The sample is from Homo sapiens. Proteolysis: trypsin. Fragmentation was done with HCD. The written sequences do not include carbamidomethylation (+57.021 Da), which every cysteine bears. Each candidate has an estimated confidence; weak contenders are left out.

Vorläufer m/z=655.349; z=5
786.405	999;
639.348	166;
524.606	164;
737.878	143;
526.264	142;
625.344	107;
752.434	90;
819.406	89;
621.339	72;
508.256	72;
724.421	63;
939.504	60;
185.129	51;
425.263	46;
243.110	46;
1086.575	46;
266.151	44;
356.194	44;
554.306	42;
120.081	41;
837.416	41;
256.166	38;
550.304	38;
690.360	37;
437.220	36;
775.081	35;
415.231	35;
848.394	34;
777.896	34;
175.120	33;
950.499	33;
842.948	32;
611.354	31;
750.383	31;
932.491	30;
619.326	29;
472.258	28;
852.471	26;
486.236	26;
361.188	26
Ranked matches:
  IAAFFAESLPSVGGQIIPPAGYFSQVAEHIR (99%)
Modified residues: none | Molecular formula: C153H230N38O42 | Explained intensity: 81% | Backbone bonds with an ion: 17 of 30 | Protein: 5-phosphohydroxy-L-lysine phospho-lyase (PHYKPL, Q8IUZ5) | Protein's organism: Homo sapiens | Neutral mass: 3271.709 Da | Order not shown by the fragments: I1-A2, P10-I16, P19-Y22, Q25-V26, H29-I30
Peak labels:
175.120  y1
425.263  y3
554.306  y4
625.344  y5
852.471  y7
939.504  y8
1086.575  y9
737.878  y13++
786.405  y14++
524.606  y14+++
842.948  y15++
775.081  y22+++
185.129  b2
256.166  b3
550.304  b5
621.339  b6
750.383  b7
837.416  b8
950.499  b9
777.896  y14-NH3++
819.406  b8-H2O
932.491  b9-H2O
243.110  int(GGQ)
266.151  int(PPA)
356.194  int(GGQI)
437.220  int(AAFF)
486.236  int(PPAGY)
526.264  int(PSVGGQ)
120.081  imm F